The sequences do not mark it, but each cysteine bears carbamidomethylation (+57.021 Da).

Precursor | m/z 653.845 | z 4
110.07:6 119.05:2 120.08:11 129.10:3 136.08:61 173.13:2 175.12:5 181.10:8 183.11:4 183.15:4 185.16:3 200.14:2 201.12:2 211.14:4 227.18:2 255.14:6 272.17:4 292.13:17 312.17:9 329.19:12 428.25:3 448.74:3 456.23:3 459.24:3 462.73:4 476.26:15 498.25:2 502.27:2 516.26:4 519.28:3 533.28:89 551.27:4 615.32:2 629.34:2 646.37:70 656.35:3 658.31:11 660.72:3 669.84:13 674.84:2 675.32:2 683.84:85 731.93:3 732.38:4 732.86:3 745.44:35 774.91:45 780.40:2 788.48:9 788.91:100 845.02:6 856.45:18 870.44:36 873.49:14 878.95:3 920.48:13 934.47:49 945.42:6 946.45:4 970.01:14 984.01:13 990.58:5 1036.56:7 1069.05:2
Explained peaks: 175.12 -> y1 +R; 272.17 -> y2 +P; 329.19 -> y3 +G; 476.26 -> y4 +F; 533.28 -> y5 +G; 646.37 -> y6 +L; 745.44 -> y7 +V; 873.49 -> y8 +Q; 1036.56 -> y9 +Y; 201.12 -> b2 +VT; 658.31 -> b6; 945.42 -> b9 +TAD; 551.27 -> b10++ +R; 683.84 -> b13++ +PPA; 456.23 -> b13+++; 788.91 -> b15++ +PI; 870.44 -> b16++ +Y; 934.47 -> b17++ +Q; 984.01 -> b18++ +V; 656.35 -> b18+++; 1069.05 -> b20++ +LG; 255.14 -> y2-NH3; 312.17 -> y3-NH3; 459.24 -> y4-NH3; 516.26 -> y5-NH3; 629.34 -> y6-NH3; 183.11 -> b2-H2O; 674.84 -> b13-H2O++; 675.32 -> b13-NH3++; 780.40 -> b15-NH3++; 173.13 -> a2; 183.15 -> int. PI-CO; 211.14 -> int. PI; 292.13 -> int. YQ; 502.27 -> int. PIYQ; 120.08 -> immonium F; 136.08 -> immonium Y
Proposed sequence: VTRGEDTADRPPAPIYQVLGFGPR (high, 99%)
Matched intensity: 79%
Measured neutral mass: 2611.351 Da
Order not fixed by the main ion series: V1-T2, R3-D6, T7-D9, P11-A13, P14-I15

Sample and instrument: The sample: run type: standard. MS/MS fragmentation: HCD. No biological sample was used; the peptides were synthesised.